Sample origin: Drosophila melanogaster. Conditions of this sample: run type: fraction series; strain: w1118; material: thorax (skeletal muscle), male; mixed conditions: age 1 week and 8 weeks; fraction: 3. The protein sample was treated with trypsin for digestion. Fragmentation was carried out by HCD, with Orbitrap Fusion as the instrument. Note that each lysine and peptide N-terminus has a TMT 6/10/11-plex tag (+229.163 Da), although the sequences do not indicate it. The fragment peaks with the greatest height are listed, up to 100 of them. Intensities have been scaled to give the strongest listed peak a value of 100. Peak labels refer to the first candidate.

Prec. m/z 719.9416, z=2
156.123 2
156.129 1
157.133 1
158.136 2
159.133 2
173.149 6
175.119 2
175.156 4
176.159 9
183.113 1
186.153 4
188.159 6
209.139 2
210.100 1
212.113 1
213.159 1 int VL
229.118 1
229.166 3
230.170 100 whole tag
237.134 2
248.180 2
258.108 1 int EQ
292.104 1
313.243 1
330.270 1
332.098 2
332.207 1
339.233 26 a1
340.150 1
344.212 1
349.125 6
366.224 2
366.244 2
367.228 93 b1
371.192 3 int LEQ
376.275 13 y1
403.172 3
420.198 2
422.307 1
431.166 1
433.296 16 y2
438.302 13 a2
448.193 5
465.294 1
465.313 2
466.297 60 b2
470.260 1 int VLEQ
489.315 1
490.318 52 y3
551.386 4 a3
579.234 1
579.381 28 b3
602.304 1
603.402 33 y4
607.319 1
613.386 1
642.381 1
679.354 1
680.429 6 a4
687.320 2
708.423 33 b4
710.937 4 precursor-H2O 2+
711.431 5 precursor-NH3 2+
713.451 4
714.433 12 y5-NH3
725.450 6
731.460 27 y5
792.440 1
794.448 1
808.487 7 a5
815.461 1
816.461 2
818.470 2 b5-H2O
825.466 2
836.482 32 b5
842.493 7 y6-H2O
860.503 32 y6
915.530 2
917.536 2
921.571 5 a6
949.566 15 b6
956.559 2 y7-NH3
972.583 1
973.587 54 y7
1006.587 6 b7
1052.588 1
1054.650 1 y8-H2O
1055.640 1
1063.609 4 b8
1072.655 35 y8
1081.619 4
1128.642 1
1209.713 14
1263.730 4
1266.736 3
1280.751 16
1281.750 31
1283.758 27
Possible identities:
#1 HVLEQLGGK: 0.99
PTMs: only the fixed ones | Calculated monoisotopic mass: 1437.8709 Da | Precursor error: -1.6 ppm | Intensity explained: 77% | Cleavages seen: 8 of 8 | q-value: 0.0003 | Source protein: V-type proton ATPase subunit H (VhaSFD, Q9V3J1) | Protein's organism: Drosophila melanogaster | Stretches of unproven order: none